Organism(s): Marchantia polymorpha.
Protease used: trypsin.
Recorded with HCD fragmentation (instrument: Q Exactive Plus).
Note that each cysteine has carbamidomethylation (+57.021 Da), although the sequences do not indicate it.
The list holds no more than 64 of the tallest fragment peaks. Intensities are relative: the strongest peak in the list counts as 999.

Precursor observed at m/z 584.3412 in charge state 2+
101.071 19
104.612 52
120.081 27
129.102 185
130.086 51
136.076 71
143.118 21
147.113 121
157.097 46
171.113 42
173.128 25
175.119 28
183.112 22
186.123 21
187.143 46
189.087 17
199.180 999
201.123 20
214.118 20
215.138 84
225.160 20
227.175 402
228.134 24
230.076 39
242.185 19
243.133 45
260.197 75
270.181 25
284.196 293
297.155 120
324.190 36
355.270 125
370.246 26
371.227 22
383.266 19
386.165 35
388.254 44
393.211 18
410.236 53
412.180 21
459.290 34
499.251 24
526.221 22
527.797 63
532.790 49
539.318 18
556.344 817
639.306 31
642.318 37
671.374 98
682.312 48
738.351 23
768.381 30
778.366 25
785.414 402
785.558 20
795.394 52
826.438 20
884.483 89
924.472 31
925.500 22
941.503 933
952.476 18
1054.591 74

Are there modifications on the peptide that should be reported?
No.

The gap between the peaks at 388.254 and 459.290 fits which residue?
The separation is 71.036, consistent with alanine (A) at residue mass 71.037.

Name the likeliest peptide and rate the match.
LLGVNDPAQLK
Match probability: 99%

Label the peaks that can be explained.
101.071 immonium Q, 129.102 y1-H2O, 130.086 y1-NH3, 143.118 internal-LG-CO, 147.113 y1, 157.097 internal-GV, 171.113 internal-LG, 186.123 internal-VN-CO, 199.180 a2, 214.118 internal-VN, 227.175 b2, 230.076 internal-ND, 242.185 y2-H2O, 260.197 y2, 270.181 internal-LGV, 284.196 b3, 297.155 internal-PAQ, 355.270 a4, 370.246 y3-H2O, 371.227 y3-NH3, 383.266 b4, 386.165 internal-GVND, 388.254 y3, 393.211 y7++, 412.180 internal-DPAQ, 459.290 y4, 527.797 y10++, 539.318 y5-NH3, 556.344 y5, 671.374 y6, 768.381 y7-NH3, 785.414 y7, 884.483 y8, 924.472 y9-NH3, 941.503 y9, 1054.591 y10